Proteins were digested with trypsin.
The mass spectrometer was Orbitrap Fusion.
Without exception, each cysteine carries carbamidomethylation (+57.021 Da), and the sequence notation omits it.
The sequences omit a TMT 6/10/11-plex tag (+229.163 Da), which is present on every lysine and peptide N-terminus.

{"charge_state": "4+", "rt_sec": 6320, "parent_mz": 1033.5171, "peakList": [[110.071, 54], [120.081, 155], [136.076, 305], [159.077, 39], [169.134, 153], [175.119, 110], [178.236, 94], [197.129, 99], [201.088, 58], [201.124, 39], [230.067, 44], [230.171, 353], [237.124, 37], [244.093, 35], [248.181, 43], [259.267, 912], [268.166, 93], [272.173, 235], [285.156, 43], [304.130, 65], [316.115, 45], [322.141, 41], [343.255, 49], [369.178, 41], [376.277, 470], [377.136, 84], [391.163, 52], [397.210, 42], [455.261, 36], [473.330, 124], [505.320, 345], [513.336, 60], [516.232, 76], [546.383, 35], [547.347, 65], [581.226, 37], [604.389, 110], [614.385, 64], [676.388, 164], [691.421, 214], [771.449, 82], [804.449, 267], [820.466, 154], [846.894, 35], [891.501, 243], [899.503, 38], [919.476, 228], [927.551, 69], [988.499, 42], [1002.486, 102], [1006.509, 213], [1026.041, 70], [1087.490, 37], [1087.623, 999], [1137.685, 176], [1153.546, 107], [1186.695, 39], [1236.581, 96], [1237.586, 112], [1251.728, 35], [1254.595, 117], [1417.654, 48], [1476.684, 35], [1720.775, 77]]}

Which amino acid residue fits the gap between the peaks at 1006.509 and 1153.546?
For a gap of 147.037, the match is methionine (M) with oxidation, with residue mass 147.035.

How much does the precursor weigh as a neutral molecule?
4130.039 Da, obtained as 4 × (m/z − 1.00728).

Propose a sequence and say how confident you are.
LGFEQN[Deamidated]SM[Oxidation]TYGTYASYSAVISDAELVPVAESVEK
Assignment confidence: 0.98
Lower-ranked matches: none

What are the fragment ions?
1087.62 y8, 376.28 y1, 230.17 tag ion, 505.32 y2, 136.08 Imm-Y, 804.45 b5, 891.50 y6, 919.48 b6, 691.42 y4, 1006.51 b7, 676.39 b4, 120.08 Imm-F, 820.47 y5, 169.13 int(VP-CO), 1254.60 b9, 1237.59 b9-H2O M+1, 604.39 y3, 1153.55 b8, 197.13 int(VP), 1236.58 b9-H2O, 268.17 int(PVA), 1720.78 b13-H2O, 547.35 b3, 304.13 int(TYG-H2O), 201.09 int(AE), 343.26 b1, 1417.65 b10, 316.12 int(DAE), 397.21 int(PVAE), 988.50 b7-H2O, 322.14 int(TYG), 1186.70 y9, 159.08 int(GT), 201.12 int(IS), 244.09 int(QN[Deamidated])

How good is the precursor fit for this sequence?
m/z calculated: 1033.5157. Resulting error: +1.4 ppm.

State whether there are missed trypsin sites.
No missed sites.